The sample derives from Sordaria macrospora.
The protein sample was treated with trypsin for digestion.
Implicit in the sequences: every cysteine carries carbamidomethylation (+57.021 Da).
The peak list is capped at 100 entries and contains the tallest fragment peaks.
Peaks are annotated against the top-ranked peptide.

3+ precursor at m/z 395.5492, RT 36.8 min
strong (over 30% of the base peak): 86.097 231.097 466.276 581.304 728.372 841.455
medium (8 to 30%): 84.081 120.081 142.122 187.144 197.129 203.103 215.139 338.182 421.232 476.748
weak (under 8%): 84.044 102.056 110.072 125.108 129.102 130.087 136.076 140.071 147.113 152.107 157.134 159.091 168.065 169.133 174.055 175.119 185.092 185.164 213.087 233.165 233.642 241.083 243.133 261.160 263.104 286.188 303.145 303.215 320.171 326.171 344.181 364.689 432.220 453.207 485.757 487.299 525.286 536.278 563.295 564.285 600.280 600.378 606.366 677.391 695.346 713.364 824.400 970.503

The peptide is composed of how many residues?
Residues: 9.

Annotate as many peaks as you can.
147.113 is y1 | 303.215 is y2 | 466.276 is y3 | 233.642 is y3++ | 581.304 is y4 | 728.372 is y5 | 364.689 is y5++ | 841.455 is y6 | 421.232 is y6++ | 970.503 is y7 | 485.757 is y7++ | 536.278 is y8++ | 215.139 is b2 | 344.181 is b3 | 129.102 is y1-H2O | 130.087 is y1-NH3 | 286.188 is y2-NH3 | 563.295 is y4-H2O | 476.748 is y7-H2O++ | 197.129 is b2-H2O | 326.171 is b3-H2O | 187.144 is a2 | 203.103 is int(TE-CO) | 213.087 is int(TE-H2O) | 231.097 is int(TE) | 233.165 is int(LF-CO) | 243.133 is int(EL) | 261.160 is int(LF) | 263.104 is int(FD) | 320.171 is int(YR) | 84.044 is E-H2O immonium | 84.081 is K-NH3 immonium | 86.097 is L/I immonium | 102.056 is E immonium | 120.081 is F immonium | 136.076 is Y immonium

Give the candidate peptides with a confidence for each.
LTELFDYRK - 99%

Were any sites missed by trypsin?
Missed after R8; count 1.